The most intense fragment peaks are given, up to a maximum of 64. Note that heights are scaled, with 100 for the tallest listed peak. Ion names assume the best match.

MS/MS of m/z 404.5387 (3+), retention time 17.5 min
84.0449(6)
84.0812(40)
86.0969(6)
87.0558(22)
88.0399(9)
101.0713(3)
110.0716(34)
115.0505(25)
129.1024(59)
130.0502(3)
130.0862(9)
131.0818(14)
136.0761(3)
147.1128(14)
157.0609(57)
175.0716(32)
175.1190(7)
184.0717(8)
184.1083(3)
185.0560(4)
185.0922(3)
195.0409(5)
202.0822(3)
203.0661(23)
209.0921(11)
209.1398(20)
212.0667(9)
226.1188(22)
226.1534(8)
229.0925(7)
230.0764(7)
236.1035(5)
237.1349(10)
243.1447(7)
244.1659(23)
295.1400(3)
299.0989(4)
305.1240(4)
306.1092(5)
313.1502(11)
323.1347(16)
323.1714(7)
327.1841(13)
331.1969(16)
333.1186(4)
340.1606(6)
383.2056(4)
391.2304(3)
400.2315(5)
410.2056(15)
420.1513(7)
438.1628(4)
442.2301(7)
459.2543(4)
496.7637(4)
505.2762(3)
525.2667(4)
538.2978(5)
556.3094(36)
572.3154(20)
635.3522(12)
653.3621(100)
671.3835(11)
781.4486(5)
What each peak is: y1 +K = 147.11, y2 +P = 244.17, y3 +S = 331.20, y4 +Q = 459.25, y5 +P = 556.31, y6 +P = 653.36, y6++ = 327.18, y7 +K = 781.45, y7++ = 391.23, y9++ +NN = 505.28, b2 +SD = 203.07, y1-H2O = 129.10, y1-NH3 = 130.09, y2-H2O = 226.15, y4-NH3 = 442.23, y5-H2O = 538.30, y6-H2O = 635.35, y9-NH3++ = 496.76, b2-H2O = 185.06, b3-H2O = 299.10, a2 = 175.07, PQS-H2O internal = 295.14, PQS internal = 313.15, PPQ internal = 323.17, PPQS internal = 410.21, Imm-Q-NH3 = 84.04, Imm-K-NH3 = 84.08, Imm-N = 87.06, Imm-D = 88.04, Imm-Q = 101.07
Candidate peptides: {"SDNNKPPQSPK": "99%"}
Formula: C50H82N16O19; Precursor error: +0.0 ppm; Intensity explained: 58%; Cleavages seen: 8 of 10; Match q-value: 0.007; Organism: Saccharomyces cerevisiae; Measured neutral mass: 1210.594 Da; Order not shown by the fragments: S1-D2

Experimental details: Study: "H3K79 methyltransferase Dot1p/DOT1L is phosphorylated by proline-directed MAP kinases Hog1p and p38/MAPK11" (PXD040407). Species: Saccharomyces cerevisiae. Cleaved with trypsin. Spectra were acquired on Q Exactive HF.